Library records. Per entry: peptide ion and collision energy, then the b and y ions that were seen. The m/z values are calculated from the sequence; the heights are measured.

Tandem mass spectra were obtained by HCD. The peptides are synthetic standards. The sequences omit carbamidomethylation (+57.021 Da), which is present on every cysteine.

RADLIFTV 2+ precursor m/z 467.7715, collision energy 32
<peaks>
118.0863;0.27 y1
219.1339;0.42 y2
343.1725;0.22 b3
366.2024;0.02 y3
409.2320;0.03 b7^2
456.2565;0.50 b4
569.3406;1.00 b5
716.4090;0.66 b6
817.4567;0.12 b7
</peaks>

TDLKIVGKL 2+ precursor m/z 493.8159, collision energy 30
<peaks>
132.1019;0.27 y1
217.0819;1.00 b2
260.1969;0.30 y2
317.2183;0.49 y3
329.2365;0.17 y6^2
330.1660;0.22 b3
385.7786;0.98 y7^2
416.2867;0.44 y4
428.2686;0.35 b8^2
443.2920;0.26 y8^2
458.2609;0.19 b4
529.3708;0.67 y5
571.3450;0.48 b5
657.4658;0.59 y6
670.4134;0.48 b6
727.4349;0.32 b7
770.5499;0.43 y7
855.5298;0.10 b8
885.5768;0.09 y8
</peaks>

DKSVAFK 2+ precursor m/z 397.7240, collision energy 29
<peaks>
147.1128;0.40 y1
244.1292;0.17 b2
294.1812;0.37 y2
331.1612;0.05 b3
340.2105;0.20 y6^2
365.2183;0.30 y3
430.2296;0.03 b4
464.2867;0.18 y4
501.2667;0.06 b5
551.3188;1.00 y5
648.3351;0.03 b6
</peaks>

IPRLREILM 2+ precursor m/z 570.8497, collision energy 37
<peaks>
150.0583;0.60 y1
211.1441;0.08 b2
263.1424;0.37 y2
318.7188;0.28 b5^2
367.2452;0.12 b3
383.2401;0.85 b6^2
439.7822;0.32 b7^2
465.7813;0.17 y7^2
496.3242;0.42 b8^2
514.3077;1.00 y8^2
774.4542;0.38 y6
930.5554;0.08 y7
1027.6082;0.08 y8
</peaks>

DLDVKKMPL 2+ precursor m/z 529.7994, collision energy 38
<peaks>
132.1019;0.16 y1
229.1183;0.36 b2
229.1547;1.00 y2
344.1452;0.47 b3
358.2304;0.06 y6^2
360.1952;0.09 y3
415.7439;0.11 y7^2
443.2137;0.09 b4
464.2520;0.05 b8^2
472.2859;0.06 y8^2
488.2901;0.10 y4
616.3851;0.15 y5
699.4036;0.14 b6
715.4535;0.04 y6
830.4440;0.20 b7
</peaks>

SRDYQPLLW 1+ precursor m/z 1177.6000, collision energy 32
<peaks>
244.1404;0.30 b2
318.1812;0.41 y2
359.1674;0.61 b3
522.2307;0.57 b4
528.3181;0.86 y4
650.2892;0.63 b5
860.4261;0.25 b7
973.5101;1.00 b8
</peaks>

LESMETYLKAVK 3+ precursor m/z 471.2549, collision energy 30
<peaks>
147.1128;0.56 y1
243.1339;0.65 b2
246.1812;0.16 y2
317.2183;0.24 y3
330.1660;0.04 b3
411.7578;0.07 y7^2
445.3133;0.30 y4
476.2791;0.25 y8^2
541.7994;0.22 y9^2
548.2732;0.08 b9^2
558.3973;0.38 y5
585.3154;1.00 y10^2
649.8367;0.26 y11^2
721.4607;0.46 y6
822.5084;0.76 y7
951.5510;0.73 y8
</peaks>

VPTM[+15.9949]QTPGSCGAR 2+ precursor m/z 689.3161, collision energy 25
<peaks>
175.1190;0.02 y1
197.1284;0.07 b2
298.1761;0.02 b3
445.2115;0.05 b4
540.7317;0.02 y10^2
550.2402;0.02 y5
573.2701;0.08 b5
591.2555;0.12 y11^2
607.2617;0.01 y6
639.7819;1.00 y12^2
674.3178;0.19 b6
704.3145;0.56 y7
805.3621;0.16 y8
933.4207;0.12 y9
1080.4561;0.07 y10
1181.5038;0.13 y11
</peaks>

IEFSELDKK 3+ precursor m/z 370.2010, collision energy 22
<peaks>
138.1075;0.04 y2^2
147.1128;0.05 y1
243.1339;0.27 b2
252.1630;0.05 y4^2
275.2078;0.33 y2
360.2003;0.12 y6^2
390.2347;0.11 y3
433.7346;1.00 y7^2
477.2344;0.02 b4
498.2558;0.62 y8^2
503.3188;0.15 y4
606.2770;0.02 b5
632.3614;0.14 y5
719.3934;0.35 y6
866.4618;0.01 y7
</peaks>

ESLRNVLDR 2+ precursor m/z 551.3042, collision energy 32
<peaks>
175.1190;1.00 y1
217.0819;0.04 b2
290.1459;0.08 y2
386.7249;0.02 y6^2
403.2299;0.13 y3
443.2669;0.04 y7^2
486.2671;0.06 b4
486.7829;0.44 y8^2
502.2984;0.08 y4
600.3100;0.04 b5
616.3413;0.20 y5
699.3784;0.06 b6
812.4625;0.10 b7
927.4894;0.61 b8
</peaks>